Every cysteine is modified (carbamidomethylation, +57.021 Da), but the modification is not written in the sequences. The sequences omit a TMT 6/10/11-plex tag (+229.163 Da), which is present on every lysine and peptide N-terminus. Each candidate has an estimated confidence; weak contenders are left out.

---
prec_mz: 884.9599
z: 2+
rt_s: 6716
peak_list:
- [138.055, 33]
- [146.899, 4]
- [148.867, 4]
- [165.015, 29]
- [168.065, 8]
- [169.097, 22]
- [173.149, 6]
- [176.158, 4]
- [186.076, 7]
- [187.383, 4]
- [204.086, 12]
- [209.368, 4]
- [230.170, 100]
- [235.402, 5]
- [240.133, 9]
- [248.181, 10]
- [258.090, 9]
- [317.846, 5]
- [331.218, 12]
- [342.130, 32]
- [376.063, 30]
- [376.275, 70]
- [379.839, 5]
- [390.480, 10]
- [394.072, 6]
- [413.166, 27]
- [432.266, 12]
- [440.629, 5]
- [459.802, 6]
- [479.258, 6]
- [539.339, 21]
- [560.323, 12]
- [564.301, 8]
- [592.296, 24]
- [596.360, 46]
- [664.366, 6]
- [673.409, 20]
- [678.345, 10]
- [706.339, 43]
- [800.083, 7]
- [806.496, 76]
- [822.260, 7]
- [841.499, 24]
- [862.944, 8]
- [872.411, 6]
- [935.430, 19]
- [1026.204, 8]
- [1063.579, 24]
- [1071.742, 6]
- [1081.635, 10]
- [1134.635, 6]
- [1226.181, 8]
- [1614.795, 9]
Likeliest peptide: TTCNPCPLGYK, secure
Modified residues: only the fixed ones; Chemical formula: C71[13C]8H127N17[15N]2O22S2; Calculated monoisotopic mass: 1767.9054 Da; Mass error: -0.1 ppm; Cleavages seen: 8 of 10; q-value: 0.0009; Protein match: von Willebrand factor (VWF, P04275); Residues: 2622-2632; Organism: Homo sapiens; Order taken from the database: P5-C6, P7-L8
Peak annotations: whole tag 230.170; b1 331.218; y1 376.275; b2 432.266; y2 539.339; a3 564.301; b3 592.296; y3 596.360; a4 678.345; b4 706.339; y5 806.496; y7 1063.579

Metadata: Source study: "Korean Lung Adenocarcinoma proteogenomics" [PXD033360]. The sample originates from Homo sapiens. The sample: material: lung tissue; clinical group: never-smoker lung adenocarcinoma without EGFR or ALK alteration; extract: tryptic peptides, high-pH reversed-phase fraction, global proteome; fraction: 6. Proteins were proteolysed with trypsin. These are HCD spectra acquired on Q Exactive.